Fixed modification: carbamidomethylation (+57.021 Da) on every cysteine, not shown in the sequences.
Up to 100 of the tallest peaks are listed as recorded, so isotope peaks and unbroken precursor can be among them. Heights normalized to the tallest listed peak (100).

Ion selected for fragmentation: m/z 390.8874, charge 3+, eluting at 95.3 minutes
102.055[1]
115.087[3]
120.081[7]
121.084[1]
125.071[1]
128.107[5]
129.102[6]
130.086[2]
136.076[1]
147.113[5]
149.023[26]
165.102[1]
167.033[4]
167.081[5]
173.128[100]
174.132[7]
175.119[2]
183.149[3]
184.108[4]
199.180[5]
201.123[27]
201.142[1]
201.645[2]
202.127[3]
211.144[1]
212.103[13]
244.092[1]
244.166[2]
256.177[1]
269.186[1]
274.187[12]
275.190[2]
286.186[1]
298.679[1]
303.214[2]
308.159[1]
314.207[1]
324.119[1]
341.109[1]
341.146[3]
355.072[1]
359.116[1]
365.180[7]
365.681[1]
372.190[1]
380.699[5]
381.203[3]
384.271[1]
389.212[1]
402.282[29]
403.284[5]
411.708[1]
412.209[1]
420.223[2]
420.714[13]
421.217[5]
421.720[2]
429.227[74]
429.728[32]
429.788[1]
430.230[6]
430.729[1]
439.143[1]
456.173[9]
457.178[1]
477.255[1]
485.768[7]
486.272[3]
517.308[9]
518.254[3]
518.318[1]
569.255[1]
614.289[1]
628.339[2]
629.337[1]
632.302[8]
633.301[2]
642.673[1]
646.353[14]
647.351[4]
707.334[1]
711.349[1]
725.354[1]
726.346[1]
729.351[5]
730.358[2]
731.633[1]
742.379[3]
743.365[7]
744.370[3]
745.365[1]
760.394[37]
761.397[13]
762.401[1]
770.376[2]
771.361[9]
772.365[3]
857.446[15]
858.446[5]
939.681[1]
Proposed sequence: SLIPNEDVRK [0.99]
PTMs: none | Molecular formula: C50H87N15O17 | Theoretical neutral mass: 1169.6404 Da | Matched intensity: 78% | Cleavages seen: 8 of 9 | From protein: Leucine-rich repeat-containing protein 37B (LRRC37B, Q96QE4) | Location: 808-817 | Organism: Homo sapiens | Neutral mass: 1169.640 Da | Order not shown by the fragments: S1-L2
Ion assignments: [(173.128, "a(2)"), (429.227, "y(7)^2"), (760.394, "y(6)"), (429.728, "y(7)^2+i"), (402.282, "y(3)"), (201.123, "b(2)"), (857.446, "y(7)"), (646.353, "y(5)"), (212.103, "internal-PN"), (420.714, "y(7)-NH3^2"), (761.397, "y(6)+i"), (517.308, "y(4)"), (456.173, "internal-PNED"), (174.132, "a(2)+i"), (743.365, "y(6)-NH3"), (485.768, "y(8)^2"), (430.230, "y(7)^2+2i"), (129.102, "y(1)-H2O"), (380.699, "y(6)^2"), (403.284, "y(3)+i"), (858.446, "y(7)+i"), (421.217, "y(7)-NH3^2+i"), (147.113, "y(1)"), (184.108, "internal-PN-CO"), (647.351, "y(5)+i"), (202.127, "b(2)+i"), (341.146, "internal-PNE"), (183.149, "internal-IP-CO"), (744.370, "y(6)-NH3+i"), (486.272, "y(8)^2+i"), (742.379, "y(6)-H2O"), (381.203, "y(6)^2+i"), (421.720, "y(7)-NH3^2+2i"), (130.086, "y(1)-NH3"), (420.223, "y(7)-H2O^2"), (628.339, "y(5)-H2O"), (201.645, "y(3)^2"), (303.214, "y(2)"), (457.178, "internal-PNED+i"), (762.401, "y(6)+2i"), (211.144, "internal-IP"), (372.190, "y(6)-NH3^2"), (629.337, "y(5)-H2O+i"), (102.055, "immonium E"), (430.729, "y(7)^2+3i"), (384.271, "y(3)-H2O"), (314.207, "b(3)"), (477.255, "y(8)-NH3^2"), (244.092, "internal-NE"), (256.177, "internal-VR"), (286.186, "y(2)-NH3")]

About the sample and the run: organism=Homo sapiens. Sample conditions: material: ejaculated spermatozoa. The digestion used trypsin. Precursor fragmentation: HCD.